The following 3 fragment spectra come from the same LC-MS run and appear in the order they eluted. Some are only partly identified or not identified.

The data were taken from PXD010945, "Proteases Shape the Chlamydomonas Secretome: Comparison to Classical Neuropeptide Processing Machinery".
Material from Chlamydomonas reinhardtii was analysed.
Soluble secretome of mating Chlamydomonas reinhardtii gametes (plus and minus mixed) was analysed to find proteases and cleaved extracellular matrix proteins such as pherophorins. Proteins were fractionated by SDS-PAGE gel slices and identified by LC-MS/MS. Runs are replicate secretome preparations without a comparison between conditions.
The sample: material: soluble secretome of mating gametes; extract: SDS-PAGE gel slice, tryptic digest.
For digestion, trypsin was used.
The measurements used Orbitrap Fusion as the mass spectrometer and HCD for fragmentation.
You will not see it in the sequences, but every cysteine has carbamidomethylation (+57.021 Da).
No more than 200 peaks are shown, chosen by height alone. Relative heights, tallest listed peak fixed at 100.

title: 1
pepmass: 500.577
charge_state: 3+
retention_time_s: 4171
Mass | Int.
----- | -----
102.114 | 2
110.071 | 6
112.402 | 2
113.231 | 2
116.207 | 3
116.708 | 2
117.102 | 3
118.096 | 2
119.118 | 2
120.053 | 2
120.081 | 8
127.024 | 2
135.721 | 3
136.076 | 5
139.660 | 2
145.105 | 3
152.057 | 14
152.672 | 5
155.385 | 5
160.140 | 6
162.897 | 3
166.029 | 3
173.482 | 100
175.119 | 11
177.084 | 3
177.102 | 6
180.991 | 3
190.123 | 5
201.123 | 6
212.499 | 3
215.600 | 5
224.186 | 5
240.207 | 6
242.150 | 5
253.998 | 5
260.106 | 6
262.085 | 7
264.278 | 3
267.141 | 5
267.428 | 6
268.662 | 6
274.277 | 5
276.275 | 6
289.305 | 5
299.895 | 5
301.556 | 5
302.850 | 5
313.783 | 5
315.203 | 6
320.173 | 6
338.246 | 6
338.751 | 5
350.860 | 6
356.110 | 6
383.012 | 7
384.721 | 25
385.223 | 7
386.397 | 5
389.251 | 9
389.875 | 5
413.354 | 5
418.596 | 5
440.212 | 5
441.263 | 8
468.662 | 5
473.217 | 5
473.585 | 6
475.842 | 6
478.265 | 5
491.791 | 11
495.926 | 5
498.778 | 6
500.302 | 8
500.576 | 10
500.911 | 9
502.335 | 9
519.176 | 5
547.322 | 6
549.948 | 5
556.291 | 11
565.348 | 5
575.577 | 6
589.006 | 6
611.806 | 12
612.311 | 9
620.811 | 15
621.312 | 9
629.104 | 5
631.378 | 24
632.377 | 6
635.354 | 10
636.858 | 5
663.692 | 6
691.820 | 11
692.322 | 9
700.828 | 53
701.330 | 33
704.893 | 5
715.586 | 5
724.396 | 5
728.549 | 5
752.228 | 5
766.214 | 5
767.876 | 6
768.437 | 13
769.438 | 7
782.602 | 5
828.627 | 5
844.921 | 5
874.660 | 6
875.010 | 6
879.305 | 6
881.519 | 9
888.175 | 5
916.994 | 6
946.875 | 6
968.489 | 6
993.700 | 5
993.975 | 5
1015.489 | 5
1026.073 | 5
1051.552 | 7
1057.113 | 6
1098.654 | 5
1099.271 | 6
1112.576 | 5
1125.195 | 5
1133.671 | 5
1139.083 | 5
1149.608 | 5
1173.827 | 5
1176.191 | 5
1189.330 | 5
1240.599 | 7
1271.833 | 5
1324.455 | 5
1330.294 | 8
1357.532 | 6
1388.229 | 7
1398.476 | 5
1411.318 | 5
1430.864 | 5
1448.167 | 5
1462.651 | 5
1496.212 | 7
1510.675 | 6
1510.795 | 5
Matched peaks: 110.071 imm(H), 175.119 y1, 260.106 b2, 384.721 y6++, 385.223 y6++ isotope, 389.251 y3, 441.263 y7++, 498.778 y8++, 500.576 precursor+++, 500.911 precursor+++ isotope, 502.335 y4, 556.291 y9++, 611.806 y10-H2O++, 612.311 y10-H2O++ isotope, 620.811 y10++, 621.312 y10++ isotope, 631.378 y5, 632.377 y5 isotope, 691.820 y11-H2O++, 692.322 y11-H2O++ isotope, 700.828 y11++, 701.330 y11++ isotope, 768.437 y6, 769.438 y6 isotope, 881.519 y7
Top hit: VCEDDLHELTLR
Certainty: 99%

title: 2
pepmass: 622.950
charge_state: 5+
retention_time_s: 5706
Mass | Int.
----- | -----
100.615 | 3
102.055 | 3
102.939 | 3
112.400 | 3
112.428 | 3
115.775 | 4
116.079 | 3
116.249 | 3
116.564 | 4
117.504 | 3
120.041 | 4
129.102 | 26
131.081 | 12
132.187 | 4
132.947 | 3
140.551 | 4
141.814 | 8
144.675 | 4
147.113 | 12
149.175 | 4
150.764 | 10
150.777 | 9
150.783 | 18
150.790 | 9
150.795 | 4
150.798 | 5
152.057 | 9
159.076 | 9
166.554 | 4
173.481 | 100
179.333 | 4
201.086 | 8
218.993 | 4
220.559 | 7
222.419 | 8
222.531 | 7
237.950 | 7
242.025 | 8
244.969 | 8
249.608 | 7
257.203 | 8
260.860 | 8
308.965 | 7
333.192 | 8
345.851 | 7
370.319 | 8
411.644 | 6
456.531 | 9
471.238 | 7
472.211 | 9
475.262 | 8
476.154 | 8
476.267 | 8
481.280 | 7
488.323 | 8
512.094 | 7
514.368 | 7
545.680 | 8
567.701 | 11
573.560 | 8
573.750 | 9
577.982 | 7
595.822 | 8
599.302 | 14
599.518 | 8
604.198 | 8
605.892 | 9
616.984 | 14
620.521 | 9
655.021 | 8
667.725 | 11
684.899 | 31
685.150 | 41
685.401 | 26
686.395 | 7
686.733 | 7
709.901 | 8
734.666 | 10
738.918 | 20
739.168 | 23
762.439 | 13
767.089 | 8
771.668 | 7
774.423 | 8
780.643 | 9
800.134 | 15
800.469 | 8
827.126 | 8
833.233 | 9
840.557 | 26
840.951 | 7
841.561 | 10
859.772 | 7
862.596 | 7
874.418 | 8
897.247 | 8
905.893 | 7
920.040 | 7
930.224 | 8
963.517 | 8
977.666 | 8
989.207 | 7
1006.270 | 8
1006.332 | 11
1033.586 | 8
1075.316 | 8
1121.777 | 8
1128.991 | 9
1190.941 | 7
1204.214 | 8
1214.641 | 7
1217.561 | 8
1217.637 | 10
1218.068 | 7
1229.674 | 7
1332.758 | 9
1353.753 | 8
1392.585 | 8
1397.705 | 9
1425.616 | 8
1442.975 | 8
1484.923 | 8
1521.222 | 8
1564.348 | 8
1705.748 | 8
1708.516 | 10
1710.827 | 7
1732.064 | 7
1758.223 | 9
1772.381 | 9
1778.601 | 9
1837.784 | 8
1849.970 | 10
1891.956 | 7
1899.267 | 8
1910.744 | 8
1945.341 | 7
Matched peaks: 102.055 imm(E), 129.102 y1-H2O, 131.081 a2, 147.113 y1, 159.076 b2, 471.238 b9++, 472.211 b5, 686.395 y19+++, 686.733 y19+++ isotope, 840.557 y8, 841.561 y8 isotope
Top hit: ASTDPNKLNLGVGAYRDEQLKPVVLSVVK
Certainty: 60%
Also possible: anything else - 40%

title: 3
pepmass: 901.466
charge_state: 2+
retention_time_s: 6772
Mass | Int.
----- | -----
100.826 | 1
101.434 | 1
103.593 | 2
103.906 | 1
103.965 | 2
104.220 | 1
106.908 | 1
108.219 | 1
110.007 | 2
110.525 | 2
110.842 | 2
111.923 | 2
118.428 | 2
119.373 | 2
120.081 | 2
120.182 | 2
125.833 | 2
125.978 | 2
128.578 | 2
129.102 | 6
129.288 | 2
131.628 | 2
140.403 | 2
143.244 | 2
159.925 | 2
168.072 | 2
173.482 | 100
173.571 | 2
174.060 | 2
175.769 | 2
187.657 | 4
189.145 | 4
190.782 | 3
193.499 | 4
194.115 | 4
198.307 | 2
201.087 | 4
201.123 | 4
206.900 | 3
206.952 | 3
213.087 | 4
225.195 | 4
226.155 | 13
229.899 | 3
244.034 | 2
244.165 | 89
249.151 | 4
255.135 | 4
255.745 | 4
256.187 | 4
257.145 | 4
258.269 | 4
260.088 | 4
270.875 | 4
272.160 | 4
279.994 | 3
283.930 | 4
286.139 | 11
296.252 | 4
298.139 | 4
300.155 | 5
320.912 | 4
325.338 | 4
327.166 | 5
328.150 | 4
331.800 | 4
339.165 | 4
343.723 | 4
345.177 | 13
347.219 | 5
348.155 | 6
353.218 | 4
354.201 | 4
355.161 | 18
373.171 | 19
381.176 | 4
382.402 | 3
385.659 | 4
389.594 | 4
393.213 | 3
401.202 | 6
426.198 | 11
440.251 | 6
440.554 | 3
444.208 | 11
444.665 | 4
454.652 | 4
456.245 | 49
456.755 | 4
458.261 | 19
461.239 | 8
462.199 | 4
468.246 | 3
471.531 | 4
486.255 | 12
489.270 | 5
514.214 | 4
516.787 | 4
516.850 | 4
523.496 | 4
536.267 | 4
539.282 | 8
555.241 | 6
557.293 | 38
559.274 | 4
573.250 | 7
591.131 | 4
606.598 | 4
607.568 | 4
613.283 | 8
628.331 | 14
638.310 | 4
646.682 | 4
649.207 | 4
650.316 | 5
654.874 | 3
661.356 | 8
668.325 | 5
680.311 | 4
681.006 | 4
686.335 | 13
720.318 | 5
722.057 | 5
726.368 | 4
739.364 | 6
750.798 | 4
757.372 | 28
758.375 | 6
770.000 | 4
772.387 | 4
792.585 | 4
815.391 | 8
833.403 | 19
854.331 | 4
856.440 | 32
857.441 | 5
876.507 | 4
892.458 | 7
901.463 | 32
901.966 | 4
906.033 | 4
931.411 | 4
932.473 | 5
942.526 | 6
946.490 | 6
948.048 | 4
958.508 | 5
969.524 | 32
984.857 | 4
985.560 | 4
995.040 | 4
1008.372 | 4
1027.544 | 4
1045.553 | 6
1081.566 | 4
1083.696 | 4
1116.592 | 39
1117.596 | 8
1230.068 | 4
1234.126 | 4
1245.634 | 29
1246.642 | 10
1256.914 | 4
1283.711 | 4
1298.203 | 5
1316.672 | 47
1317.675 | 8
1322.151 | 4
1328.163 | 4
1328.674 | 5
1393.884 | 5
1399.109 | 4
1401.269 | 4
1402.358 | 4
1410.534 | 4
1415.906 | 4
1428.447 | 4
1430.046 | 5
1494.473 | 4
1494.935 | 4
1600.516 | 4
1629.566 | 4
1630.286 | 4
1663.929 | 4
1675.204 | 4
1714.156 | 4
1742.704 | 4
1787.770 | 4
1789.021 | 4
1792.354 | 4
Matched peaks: 120.081 imm(F), 129.102 y1-H2O, 201.087 AE internal, 201.123 SL internal, 213.087 PD internal, 226.155 y2-H2O, 244.165 y2, 260.088 GDS internal, 272.160 SLA internal, 286.139 b3, 300.155 VEA internal, 345.177 a4, 348.155 AEF internal, 355.161 b4-H2O, 373.171 b4, 401.202 SLAE internal, 456.245 y4, 458.261 a5, 461.239 LAEF internal, 468.246 b5-H2O, 486.255 b5, 489.270 EFLV internal, 539.282 b6-H2O, 557.293 b6, 628.331 y6, 668.325 b7-H2O, 686.335 b7, 739.364 y7-H2O, 757.372 y7, 758.375 y7 isotope, 815.391 b8-H2O, 833.403 b8, 856.440 y8, 857.441 y8 isotope, 892.458 precursor-H2O++, 901.463 precursor++, 901.966 precursor++ isotope, 946.490 b9, 969.524 y9, 1027.544 b10-H2O, 1045.553 b10, 1116.592 y10, 1117.596 y10 isotope, 1245.634 b12, 1246.642 b12 isotope, 1316.672 y12, 1317.675 y12 isotope
Top hit: IGDSLAEFLVEATPDPK
Certainty: 99%